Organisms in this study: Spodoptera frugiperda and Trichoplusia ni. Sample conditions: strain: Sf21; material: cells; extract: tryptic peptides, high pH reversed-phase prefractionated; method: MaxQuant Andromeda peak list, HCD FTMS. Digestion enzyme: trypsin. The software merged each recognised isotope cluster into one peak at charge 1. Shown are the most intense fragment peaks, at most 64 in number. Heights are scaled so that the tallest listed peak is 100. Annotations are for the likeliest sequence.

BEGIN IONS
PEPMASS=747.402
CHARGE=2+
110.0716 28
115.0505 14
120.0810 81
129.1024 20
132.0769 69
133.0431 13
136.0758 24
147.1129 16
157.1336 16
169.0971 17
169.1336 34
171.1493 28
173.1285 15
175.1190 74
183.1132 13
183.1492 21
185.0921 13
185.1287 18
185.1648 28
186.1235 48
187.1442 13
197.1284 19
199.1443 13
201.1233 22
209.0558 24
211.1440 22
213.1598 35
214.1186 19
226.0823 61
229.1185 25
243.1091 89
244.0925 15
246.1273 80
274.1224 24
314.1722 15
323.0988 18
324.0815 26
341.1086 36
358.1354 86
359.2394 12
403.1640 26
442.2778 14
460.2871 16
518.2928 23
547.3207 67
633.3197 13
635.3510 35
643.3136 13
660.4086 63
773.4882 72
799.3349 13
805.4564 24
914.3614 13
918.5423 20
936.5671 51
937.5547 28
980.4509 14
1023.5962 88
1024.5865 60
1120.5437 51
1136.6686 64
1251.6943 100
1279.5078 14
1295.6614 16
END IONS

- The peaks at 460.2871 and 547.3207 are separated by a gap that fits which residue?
  The gap is 87.0336, which matches serine (S), residue mass 87.0320.

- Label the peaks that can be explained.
  175.12 = y1 +R, 359.24 = y3 +AL, 460.29 = y4 +T, 547.32 = y5 +S, 660.41 = y6 +I, 773.49 = y7 +L, 1136.67 = y10 +LSY, 1251.69 = y11 +D, 243.11 = b2 +NQ, 358.14 = b3 +D, 442.28 = y4-H2O, 918.54 = y8-H2O, 226.08 = b2-NH3, 341.11 = b3-NH3, 157.13 = int AL-CO, 173.13 = int LS-CO, 183.11 = int LS-H2O, 185.13 = int AL, 201.12 = int LS, 229.12 = int DL, 244.09 = int QD, 136.08 = immonium Y

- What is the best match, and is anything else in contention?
  NQDLSYLISTALR
Confidence: fairly high, 85%
Not ruled out: NQDLSYIISTALR (very low, 15%)
Leucine and isoleucine cannot be told apart here.

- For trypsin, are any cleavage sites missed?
  There are none.